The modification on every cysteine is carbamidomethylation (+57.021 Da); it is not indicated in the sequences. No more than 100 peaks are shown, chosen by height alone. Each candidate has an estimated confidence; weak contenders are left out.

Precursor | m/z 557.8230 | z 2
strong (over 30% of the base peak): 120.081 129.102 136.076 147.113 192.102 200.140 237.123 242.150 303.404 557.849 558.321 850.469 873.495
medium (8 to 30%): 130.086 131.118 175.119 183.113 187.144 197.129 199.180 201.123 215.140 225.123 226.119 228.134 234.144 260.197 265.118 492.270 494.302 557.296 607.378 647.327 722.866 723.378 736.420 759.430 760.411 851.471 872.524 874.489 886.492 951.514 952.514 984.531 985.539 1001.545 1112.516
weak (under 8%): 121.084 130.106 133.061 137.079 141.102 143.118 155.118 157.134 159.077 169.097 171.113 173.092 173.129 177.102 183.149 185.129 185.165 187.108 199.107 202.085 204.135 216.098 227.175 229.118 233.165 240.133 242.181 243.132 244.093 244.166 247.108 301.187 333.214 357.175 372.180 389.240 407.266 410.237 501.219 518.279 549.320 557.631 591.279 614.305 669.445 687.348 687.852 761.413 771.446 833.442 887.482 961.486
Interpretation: IQILEEELK - 99%
Modified residues: none
Formula: C50H87N11O17
Calculated mass: 1113.6281 Da
Mass error: +3.0 ppm
Cleavages seen: 8 of 8
Protein match: Tropomyosin (AWC38_SpisGene17496, A0A2B4RPF8)
Location: 151-159
Protein's organism: Stylophora pistillata
Precursor neutral mass: 1113.631 Da
Peak identities: [(129.102, "y1-H2O"), (130.086, "y1-NH3"), (130.106, "y1-H2O M+1"), (147.113, "y1"), (225.123, "b2-NH3"), (242.150, "b2"), (260.197, "y2"), (372.180, "int LEE"), (389.240, "y3"), (492.270, "y8-H2O^2"), (501.219, "int LEEE"), (518.279, "y4"), (647.327, "y5"), (760.411, "y6"), (761.413, "y6 M+1"), (873.495, "y7"), (951.514, "b8-NH3"), (952.514, "b8-NH3 M+1"), (984.531, "y8-NH3"), (985.539, "y8-NH3 M+1"), (1001.545, "y8")]

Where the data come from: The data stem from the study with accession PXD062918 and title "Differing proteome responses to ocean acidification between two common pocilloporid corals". The sample was sourced from Stylophora pistillata. Conditions of this sample: material: whole body tissue; treatment: seawater pCO2 ~480 ppm (control); time: 62 days; medium: seawater at 28 C; method: Q Exactive HF, label-free. Proteins were cut into peptides with trypsin. Fragmentation was carried out by HCD.